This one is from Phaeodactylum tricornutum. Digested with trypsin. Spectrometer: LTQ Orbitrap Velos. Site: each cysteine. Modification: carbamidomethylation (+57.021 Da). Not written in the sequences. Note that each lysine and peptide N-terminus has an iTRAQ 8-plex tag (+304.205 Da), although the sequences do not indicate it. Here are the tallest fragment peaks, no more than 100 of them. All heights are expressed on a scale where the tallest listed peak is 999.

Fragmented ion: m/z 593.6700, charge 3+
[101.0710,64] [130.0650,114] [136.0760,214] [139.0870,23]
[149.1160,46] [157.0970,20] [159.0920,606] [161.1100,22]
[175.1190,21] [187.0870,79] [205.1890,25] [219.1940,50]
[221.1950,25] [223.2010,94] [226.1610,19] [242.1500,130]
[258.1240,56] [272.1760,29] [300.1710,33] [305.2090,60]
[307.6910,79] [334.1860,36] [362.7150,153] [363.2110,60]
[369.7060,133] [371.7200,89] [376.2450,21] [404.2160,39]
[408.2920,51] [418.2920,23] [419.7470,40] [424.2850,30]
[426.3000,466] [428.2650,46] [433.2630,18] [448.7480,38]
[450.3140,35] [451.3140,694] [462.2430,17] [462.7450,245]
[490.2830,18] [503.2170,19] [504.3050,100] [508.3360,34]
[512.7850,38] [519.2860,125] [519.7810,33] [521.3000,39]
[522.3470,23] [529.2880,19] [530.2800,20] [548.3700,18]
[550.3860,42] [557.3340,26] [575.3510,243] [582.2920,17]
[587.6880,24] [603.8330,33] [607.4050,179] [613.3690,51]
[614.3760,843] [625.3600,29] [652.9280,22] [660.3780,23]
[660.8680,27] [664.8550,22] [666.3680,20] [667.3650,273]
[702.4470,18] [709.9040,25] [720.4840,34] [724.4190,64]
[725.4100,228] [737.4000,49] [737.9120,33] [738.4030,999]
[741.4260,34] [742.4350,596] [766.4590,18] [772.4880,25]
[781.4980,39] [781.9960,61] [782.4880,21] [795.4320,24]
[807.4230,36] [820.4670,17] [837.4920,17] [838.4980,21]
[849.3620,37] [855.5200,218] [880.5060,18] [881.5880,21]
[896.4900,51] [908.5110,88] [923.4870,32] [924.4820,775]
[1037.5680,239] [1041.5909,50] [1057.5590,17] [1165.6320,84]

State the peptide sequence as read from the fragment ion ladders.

The precursor, m/z 593.6700 with charge state 3+, has neutral mass 1777.988 Da.

y fragments, read from the C-terminus, starting with one water and one proton (19.018):
y1 451.3140: +432.2962 = K(+304.21)
y2 614.3760: +163.0620 = Y
y3 742.4350: +128.0590 = Q
y4 855.5200: +113.0850 = L/I
y5 1041.5909: +186.0709 = W
From the last y ion to the intact peptide (MH+): 737.40 = a gap, not read here

b series | from N-terminus | start H+ (1.007):
b1 376.2450: +375.2377 = A with the terminal +304.21
b2 433.2630: +57.0180 = G
b3 504.3050: +71.0420 = A
b4 667.3650: +163.0600 = Y
b5 738.4030: +71.0380 = A
b6 924.4820: +186.0790 = W
b7 1037.5680: +113.0860 = L/I
b8 1165.6320: +128.0640 = Q
Mass difference, last b ion to MH+ minus H2O: 595.35 = a gap that may be K(+304.21) + Y (this step gives no order)

Peptide: AGAYAWLQYK | calculated mass: 1777.998 Da. The ladders do not distinguish L from I.

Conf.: 99%
Explained peaks:
101.0710 immonium Q
136.0760 immonium Y
159.0920 immonium W
226.1610 y_1^2+
242.1500 internal-LQ
258.1240 internal-AW
305.2090 cleaved tag
307.6910 y_2^2+
363.2110 y_3-NH3^2+
371.7200 y_3^2+
376.2450 b_1
419.7470 y_4-NH3^2+
428.2650 y_4^2+
433.2630 b_2
451.3140 y_1
504.3050 b_3
512.7850 y_5-NH3^2+
521.3000 y_5^2+
614.3760 y_2
667.3650 b_4
724.4190 y_3-H2O
725.4100 y_3-NH3
738.4030 b_5
742.4350 y_3
838.4980 y_4-NH3
855.5200 y_4
896.4900 a_6
924.4820 b_6
1037.5680 b_7
1041.5909 y_5
1165.6320 b_8